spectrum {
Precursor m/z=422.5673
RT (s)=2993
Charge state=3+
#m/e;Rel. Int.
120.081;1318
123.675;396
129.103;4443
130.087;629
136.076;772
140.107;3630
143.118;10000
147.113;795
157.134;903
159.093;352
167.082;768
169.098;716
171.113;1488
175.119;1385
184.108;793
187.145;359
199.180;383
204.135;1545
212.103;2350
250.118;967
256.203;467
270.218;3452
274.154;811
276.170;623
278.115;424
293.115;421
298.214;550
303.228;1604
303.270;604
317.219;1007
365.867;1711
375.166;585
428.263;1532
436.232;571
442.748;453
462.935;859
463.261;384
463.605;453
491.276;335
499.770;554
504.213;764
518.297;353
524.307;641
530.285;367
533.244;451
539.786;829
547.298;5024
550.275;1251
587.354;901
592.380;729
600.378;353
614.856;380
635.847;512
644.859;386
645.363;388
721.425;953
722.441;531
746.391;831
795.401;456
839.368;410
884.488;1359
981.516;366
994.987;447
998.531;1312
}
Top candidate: GIPNYEFKLGK
Probability: 99%
Monoisotopic mass: 1264.6816 Da | Error: -1.2 ppm | Share of listed intensity explained: 44% | Bond coverage: 8 of 10 | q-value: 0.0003 | Order not shown by the fragments: G1-I2, F7-K8
Fragment assignments: 147.11 [y1 +K], 204.14 [y2 +G], 317.22 [y3 +L], 592.38 [y5 +FK], 721.43 [y6 +E], 884.49 [y7 +Y], 442.75 [y7^2], 998.53 [y8 +N], 499.77 [y8^2], 365.87 [y9^3 +P], 171.11 [b2 +GI], 129.10 [y1-18], 130.09 [y1-17], 539.79 [y9-17^2], 143.12 [a2], 375.17 [internal PNY], 504.21 [internal PNYE], 518.30 [internal EFKL], 120.08 [F immonium], 136.08 [Y immonium]

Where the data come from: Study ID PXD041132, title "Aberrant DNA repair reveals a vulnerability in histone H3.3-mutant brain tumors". Organism of origin: Homo sapiens. Experimental condition: strain: U2OS; material: cells (histone gel bands from total extract). enzyme=trypsin. How were the spectra acquired? On Q Exactive HF, using HCD.